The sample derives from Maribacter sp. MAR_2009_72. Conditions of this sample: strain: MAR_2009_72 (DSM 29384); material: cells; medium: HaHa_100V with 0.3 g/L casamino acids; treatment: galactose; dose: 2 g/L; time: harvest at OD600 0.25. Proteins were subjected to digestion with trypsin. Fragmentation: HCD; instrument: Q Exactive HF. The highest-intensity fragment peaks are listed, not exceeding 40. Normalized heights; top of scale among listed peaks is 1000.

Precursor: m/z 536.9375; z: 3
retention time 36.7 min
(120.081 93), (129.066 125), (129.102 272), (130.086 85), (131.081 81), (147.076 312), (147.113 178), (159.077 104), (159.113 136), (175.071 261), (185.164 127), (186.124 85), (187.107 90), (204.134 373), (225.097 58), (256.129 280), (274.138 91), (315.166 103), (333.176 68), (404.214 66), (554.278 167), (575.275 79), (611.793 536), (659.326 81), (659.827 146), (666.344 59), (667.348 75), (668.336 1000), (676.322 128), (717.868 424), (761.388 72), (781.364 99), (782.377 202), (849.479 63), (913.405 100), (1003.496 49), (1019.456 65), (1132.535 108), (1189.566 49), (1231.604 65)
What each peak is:
y1	147.11
y2	204.13
y3	333.18
y4	404.21
y6	575.28
y7	676.32
y10++	554.28
y11++	611.79
y12++	668.34
y13++	717.87
y14++	761.39
b2	175.07
b3	274.14
y1-H2O	129.10
y1-NH3	130.09
y2-H2O	186.12
y2-NH3	187.11
y3-H2O	315.17
y12-H2O++	659.33
y12-NH3++	659.83
b3-H2O	256.13
a2	147.08
internal TG-CO	131.08
internal TG	159.08
immonium F	120.08
Peptide candidates:
  SSVIDRFQTGNAEGK - confident
Monoisotopic mass: 1607.7903 Da
Error: +0.2 ppm
Explained intensity: 79%
Bond coverage: 11 of 14
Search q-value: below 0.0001
Precursor neutral mass: 1607.791 Da